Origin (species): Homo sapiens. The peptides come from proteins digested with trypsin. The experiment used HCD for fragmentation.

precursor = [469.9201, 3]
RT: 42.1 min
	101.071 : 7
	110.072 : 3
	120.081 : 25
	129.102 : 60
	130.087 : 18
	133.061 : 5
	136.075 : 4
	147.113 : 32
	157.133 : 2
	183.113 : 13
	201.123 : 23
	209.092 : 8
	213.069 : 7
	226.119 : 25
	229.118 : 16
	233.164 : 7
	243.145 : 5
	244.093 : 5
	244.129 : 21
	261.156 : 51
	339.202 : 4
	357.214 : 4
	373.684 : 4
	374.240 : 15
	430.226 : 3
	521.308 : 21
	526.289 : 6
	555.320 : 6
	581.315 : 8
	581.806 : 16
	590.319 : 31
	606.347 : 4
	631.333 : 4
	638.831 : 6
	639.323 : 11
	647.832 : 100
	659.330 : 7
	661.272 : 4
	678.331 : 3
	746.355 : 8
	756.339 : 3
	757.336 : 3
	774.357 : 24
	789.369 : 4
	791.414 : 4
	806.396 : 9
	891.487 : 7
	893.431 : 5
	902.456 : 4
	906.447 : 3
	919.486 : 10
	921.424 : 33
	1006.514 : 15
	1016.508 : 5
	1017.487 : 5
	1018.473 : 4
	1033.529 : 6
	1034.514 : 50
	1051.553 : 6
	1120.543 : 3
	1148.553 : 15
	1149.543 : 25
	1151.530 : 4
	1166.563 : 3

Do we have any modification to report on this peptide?
Yes. Modification list: carbamidomethylation on C4.

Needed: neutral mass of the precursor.
1406.738 Da, calculated as (m/z − 1.00728) × 3.

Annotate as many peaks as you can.
- y1 +K, 147.113
- y2 +N, 261.156
- y3 +L, 374.240
- y4 +F, 521.308
- y8++, 526.289
- y9++ +Q, 590.319
- y10++ +D, 647.832
- b2 +ID, 229.118
- b6, 774.357
- b8 +IF, 1034.514
- y1-H2O, 129.102
- y1-NH3, 130.087
- y2-H2O, 243.145
- y2-NH3, 244.129
- y3-NH3, 357.214
- y9-H2O++, 581.315
- y9-NH3++, 581.806
- y10-H2O++, 638.831
- y10-NH3++, 639.323
- b6-H2O, 756.339
- b6-NH3, 757.336
- b8-H2O, 1016.508
- b8-NH3, 1017.487
- a2, 201.123
- a8, 1006.514
- internal-DQ, 244.093
- Q immonium, 101.071
- F immonium, 120.081

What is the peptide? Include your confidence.
#1 IDQC[Carbamidomethyl]RTIFLNK (prob. 0.99)